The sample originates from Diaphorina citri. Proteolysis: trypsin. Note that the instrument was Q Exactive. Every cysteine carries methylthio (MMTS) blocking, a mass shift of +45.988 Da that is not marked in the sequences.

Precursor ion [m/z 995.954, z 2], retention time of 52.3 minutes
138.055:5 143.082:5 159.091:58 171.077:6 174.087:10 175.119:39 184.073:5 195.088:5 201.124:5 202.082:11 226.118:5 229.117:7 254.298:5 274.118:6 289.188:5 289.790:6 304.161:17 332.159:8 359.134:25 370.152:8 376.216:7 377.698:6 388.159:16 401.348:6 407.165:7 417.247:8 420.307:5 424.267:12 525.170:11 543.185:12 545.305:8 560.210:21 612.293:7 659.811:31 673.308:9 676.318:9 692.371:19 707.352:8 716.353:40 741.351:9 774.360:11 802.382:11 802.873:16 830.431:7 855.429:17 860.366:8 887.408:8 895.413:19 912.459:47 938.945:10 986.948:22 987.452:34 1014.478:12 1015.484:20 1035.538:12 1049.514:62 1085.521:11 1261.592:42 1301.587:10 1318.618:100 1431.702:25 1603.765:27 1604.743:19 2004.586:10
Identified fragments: {"immonium W": 159.091, "a2+": 174.087, "y1+": 175.119, "b2-H2O+": 184.073, "int. HG": 195.088, "int. DI-CO": 201.124, "b2+": 202.082, "int. DI": 229.117, "int. SW": 274.118, "y2+": 304.161, "int. WGD": 359.134, "b3-H2O+": 370.152, "b3+": 388.159, "int. GPDH": 407.165, "y3+": 417.247, "b5-NH3+": 543.185, "y4+": 545.305, "b5+": 560.210, "y11++": 659.811, "y5+": 692.371, "y12-H2O++": 707.352, "y12++": 716.353, "y14++": 802.382, "y6+": 855.429, "y15++": 895.413, "y7+": 912.459, "y16++": 938.945, "precursor-H2O++": 986.948, "precursor-NH3++": 987.452, "y8+": 1049.514, "y10+": 1261.592, "y11-NH3+": 1301.587, "y11+": 1318.618, "y12+": 1431.702, "y14+": 1603.765}
Rank 1: NSWGDIGPDHGYFQIER
Chance of being right: 0.99
Mods: none
Theoretical neutral mass: 1989.8969 Da
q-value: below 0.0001
Protein's organism: Diaphorina citri
Precursor neutral mass: 1989.893 Da
Order taken from the database: G4-D5, P8-D9
Probably co-isolated: RQAETELADAHEQLNELSAQATSISAAK/3 at m/z 994.83, with y3+ 289.188, y4+ 376.216, b9+ 1014.478, b10+ 1085.521